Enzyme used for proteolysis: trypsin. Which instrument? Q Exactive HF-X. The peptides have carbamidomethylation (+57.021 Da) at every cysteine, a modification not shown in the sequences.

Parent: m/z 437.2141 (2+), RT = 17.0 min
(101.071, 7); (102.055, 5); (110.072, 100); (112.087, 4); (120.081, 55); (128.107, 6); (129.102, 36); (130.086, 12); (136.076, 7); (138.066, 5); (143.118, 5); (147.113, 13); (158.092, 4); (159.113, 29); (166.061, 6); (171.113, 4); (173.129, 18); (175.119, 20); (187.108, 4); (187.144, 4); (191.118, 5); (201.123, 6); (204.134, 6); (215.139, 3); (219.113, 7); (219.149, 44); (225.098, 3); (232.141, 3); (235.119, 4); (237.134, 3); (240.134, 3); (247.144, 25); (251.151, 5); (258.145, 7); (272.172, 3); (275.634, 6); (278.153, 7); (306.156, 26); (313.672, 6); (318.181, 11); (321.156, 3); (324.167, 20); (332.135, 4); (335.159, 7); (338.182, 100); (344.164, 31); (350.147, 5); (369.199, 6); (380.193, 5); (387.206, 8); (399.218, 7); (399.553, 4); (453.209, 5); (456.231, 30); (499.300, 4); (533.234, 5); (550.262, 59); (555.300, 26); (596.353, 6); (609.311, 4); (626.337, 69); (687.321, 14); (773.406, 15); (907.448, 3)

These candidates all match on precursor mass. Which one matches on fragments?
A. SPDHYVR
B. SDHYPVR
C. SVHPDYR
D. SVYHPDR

Option: C; peptide: SVHPDYR.

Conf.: firm, 98%
Annotation: {"imm. H": 110.072, "imm. R-NH3": 112.087, "imm. Y": 136.076, "y1-NH3": 158.092, "a2": 159.113, "y1": 175.119, "b2": 187.108, "HP internal": 235.119, "VH internal": 237.134, "y4^2": 275.634, "b3-H2O": 306.156, "y2-NH3": 321.156, "b3": 324.167, "y5-H2O^2": 335.159, "y2": 338.182, "y5^2": 344.164, "HPD internal": 350.147, "y3": 453.209, "y4-NH3": 533.234, "y4": 550.262, "y5": 687.321}